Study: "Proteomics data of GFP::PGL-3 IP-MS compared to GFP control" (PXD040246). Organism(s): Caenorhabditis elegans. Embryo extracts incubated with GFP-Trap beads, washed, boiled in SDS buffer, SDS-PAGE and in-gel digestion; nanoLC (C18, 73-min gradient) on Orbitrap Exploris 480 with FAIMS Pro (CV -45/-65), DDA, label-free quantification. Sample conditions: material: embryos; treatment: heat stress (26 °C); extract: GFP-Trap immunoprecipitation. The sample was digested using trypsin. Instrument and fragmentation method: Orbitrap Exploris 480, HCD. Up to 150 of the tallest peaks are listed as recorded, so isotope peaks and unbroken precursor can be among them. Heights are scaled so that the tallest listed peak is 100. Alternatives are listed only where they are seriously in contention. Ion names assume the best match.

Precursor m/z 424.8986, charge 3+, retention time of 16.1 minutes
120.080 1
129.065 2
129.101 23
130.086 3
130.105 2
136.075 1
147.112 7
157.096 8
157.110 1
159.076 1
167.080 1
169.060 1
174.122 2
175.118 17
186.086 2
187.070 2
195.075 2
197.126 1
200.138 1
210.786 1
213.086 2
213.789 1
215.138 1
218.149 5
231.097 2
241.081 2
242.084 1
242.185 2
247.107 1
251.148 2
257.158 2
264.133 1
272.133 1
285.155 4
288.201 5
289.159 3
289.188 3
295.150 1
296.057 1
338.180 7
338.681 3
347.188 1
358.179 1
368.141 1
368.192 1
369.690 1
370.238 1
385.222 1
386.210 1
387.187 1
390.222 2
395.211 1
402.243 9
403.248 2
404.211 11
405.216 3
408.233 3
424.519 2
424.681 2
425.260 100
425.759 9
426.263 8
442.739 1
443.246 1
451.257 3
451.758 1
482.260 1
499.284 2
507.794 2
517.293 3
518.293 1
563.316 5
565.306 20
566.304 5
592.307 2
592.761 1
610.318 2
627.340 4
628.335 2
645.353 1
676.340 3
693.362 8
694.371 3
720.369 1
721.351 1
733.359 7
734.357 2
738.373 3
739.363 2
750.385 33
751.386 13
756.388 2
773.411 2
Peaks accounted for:
| m/z | ion |
|---|---|
| 129.101 | y1-H2O |
| 130.086 | y1-NH3 |
| 130.105 | y1-H2O M+1 |
| 147.112 | y1 |
| 200.138 | y2-H2O |
| 218.149 | y2 |
| 231.097 | a2 |
| 241.081 | b2-H2O |
| 242.084 | b2-H2O M+1 |
| 289.188 | y3 |
| 369.690 | b6-H2O^2+ |
| 387.187 | y4-NH3 |
| 404.211 | y4 |
| 405.216 | y4 M+1 |
| 442.739 | y8-NH3^2+ |
| 451.257 | y8^2+ |
| 451.758 | y8^2+ M+1 |
| 482.260 | b4-H2O |
| 499.284 | y5-H2O |
| 507.794 | y9^2+ |
| 517.293 | y5 |
| 518.293 | y5 M+1 |
| 563.316 | y10-H2O^2+ |
| 610.318 | b5-H2O |
| 627.340 | y6-H2O |
| 628.335 | b5 |
| 645.353 | y6 |
| 738.373 | b6-H2O |
| 739.363 | b6-NH3 |
| 756.388 | b6 |
| 773.411 | y7 |
Rank 1: EELKQQIDAAK
How sure: 99%
Modifications: none
Elemental formula: C54H93N15O20
Theoretical neutral mass: 1271.6721 Da
Mass error: +1.4 ppm
Matched intensity: 24%
From protein: Lysosome-Related Organelle protein (lro-1, Q23179)
Location: 175-185
Neutral mass: 1271.674 Da
Stretches of unproven order: none